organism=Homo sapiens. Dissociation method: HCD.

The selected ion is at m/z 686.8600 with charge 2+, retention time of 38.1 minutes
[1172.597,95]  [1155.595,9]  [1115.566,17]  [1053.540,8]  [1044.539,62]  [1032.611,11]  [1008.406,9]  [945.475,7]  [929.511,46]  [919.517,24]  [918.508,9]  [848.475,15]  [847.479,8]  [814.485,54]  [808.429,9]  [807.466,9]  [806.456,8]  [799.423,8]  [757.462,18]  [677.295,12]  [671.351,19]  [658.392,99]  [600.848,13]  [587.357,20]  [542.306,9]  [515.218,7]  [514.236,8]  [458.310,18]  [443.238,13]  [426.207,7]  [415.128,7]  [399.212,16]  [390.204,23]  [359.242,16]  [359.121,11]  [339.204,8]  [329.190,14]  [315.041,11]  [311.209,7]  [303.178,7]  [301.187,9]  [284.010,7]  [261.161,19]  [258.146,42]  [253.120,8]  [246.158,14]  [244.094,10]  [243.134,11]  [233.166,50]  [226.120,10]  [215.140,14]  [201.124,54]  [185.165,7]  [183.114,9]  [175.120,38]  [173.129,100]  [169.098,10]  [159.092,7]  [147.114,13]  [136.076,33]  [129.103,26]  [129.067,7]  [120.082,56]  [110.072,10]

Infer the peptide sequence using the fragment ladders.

Precursor m/z 686.8600, charge 2+, neutral mass 1371.705 Da.

y ladder, read from the C-terminal end, beginning with water plus a proton (19.018):
y1 175.120: +156.102 = R
y2 246.158: +71.038 = A
y3 359.242: +113.084 = L/I
y4 458.310: +99.068 = V
y5 587.357: +129.047 = E
y6 658.392: +71.035 = A
y7 757.462: +99.070 = V
y8 814.485: +57.023 = G
y9 929.511: +115.026 = D
y10 1044.539: +115.028 = D
y11 1115.566: +71.027 = A
y12 1172.597: +57.031 = G
Subtract the last y ion from the whole peptide (MH+): 200.12 = tentatively L/I + S, or T + V, order unknown

The b ladder begins at 1.007 (a proton) and is read from the N-terminus:
b2 201.124: +200.117 = tentatively L/I + S, or T + V, order unknown
b3 258.146: +57.022 = G

That gives (200.117 Da)GADDGVAEVLAR; these steps do not settle the rest. I and L are not distinguished.

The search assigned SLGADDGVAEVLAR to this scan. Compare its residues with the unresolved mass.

200.117 Da is SL, whose residues add up to 200.116.
The peptide's calculated mass is 1371.699 Da.

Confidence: 99%
Peaks accounted for:
129.067,internal-GA
173.129,a2
175.120,y1
183.114,b2-18
201.124,b2
244.094,internal-GAD
246.158,y2
258.146,b3
359.121,internal-GADD
359.242,y3
458.310,y4
587.357,y5
658.392,y6
757.462,y7
814.485,y8
929.511,y9
1044.539,y10
1115.566,y11
1172.597,y12